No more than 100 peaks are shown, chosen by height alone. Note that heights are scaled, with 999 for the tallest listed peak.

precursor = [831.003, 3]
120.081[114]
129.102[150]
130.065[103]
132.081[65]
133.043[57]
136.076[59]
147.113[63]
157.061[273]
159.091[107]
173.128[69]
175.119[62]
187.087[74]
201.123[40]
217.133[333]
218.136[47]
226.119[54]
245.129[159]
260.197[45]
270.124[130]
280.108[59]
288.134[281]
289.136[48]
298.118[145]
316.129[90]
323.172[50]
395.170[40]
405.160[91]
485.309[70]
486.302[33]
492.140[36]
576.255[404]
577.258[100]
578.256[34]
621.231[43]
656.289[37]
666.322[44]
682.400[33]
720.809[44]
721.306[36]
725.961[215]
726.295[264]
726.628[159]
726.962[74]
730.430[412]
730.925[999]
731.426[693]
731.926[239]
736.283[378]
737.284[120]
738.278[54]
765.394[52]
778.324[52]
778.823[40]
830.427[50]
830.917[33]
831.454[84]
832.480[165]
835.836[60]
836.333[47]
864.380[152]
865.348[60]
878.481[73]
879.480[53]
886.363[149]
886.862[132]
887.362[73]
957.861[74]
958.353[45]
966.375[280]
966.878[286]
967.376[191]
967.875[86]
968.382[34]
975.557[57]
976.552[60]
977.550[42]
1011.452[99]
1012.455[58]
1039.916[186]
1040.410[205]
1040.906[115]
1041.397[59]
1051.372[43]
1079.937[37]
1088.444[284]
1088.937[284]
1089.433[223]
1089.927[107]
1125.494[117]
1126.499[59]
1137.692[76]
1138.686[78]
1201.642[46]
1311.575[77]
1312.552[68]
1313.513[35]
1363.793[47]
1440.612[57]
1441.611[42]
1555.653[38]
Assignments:
175.12,y1+
576.26,y5+
736.28,y6+
864.38,y7+
1011.45,y8+
1125.49,y9+
1311.58,y10+
656.29,y10++
1440.61,y11+
720.81,y11++
1555.65,y12+
778.32,y12++
835.84,y13++
886.36,y14++
966.38,y15++
1039.92,y16++
1088.44,y17++
725.96,y17+++
316.13,b2+
1051.37,b8+
957.86,y15-NH3++
1079.94,y17-NH3++
298.12,b2-H2O+
395.17,b3-H2O+
288.13,a2+
217.13,internal PF-CO
245.13,internal PF
405.16,internal PFC(+57.02)
492.14,internal C(+57.02)TDD
621.23,internal PFC(+57.02)TD
120.08,F immonium
133.04,C(cam) immonium
159.09,W immonium
218.14,internal PF-CO iso1
289.14,a2+ iso1
577.26,y5+ iso1
578.26,y5+ iso2
721.31,y11++ iso1
726.30,y17+++ iso1
726.63,y17+++ iso2
726.96,y17+++ iso3
737.28,y6+ iso1
778.82,y12++ iso1
836.33,y13++ iso1
886.86,y14++ iso1
887.36,y14++ iso2
966.88,y15++ iso1
967.38,y15++ iso2
967.88,y15++ iso3
1012.46,y8+ iso1
1040.41,y16++ iso1
1040.91,y16++ iso2
1088.94,y17++ iso1
1089.43,y17++ iso2
1089.93,y17++ iso3
1126.50,y9+ iso1
1441.61,y11+ iso1
Peptide: EWPFC(+57.02)TDDEWNFKC(+57.02)PSGC(+57.02)R (confidence 99%)
PTMs: carbamidomethylation on C5, carbamidomethylation on C14 and carbamidomethylation on C18 | Elemental formula: C108H147N29O34S3 | Theoretical neutral mass: 2489.9827 Da | Share of listed intensity explained: 59% | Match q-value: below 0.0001 | Source protein: Fibrinogen C-terminal domain-containing protein (fga, A0A8C4DM08) | Residues: 45-63 | Observed mass: 2489.987 Da | Residues the ladder does not order: E1-W2, P15-C18

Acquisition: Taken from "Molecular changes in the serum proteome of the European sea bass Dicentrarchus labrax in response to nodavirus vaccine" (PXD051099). The sample analysed here came from Dicentrarchus labrax. Sample conditions: material: blood serum. The proteins underwent trypsin digestion. Analysis was carried out on Orbitrap Exploris 480.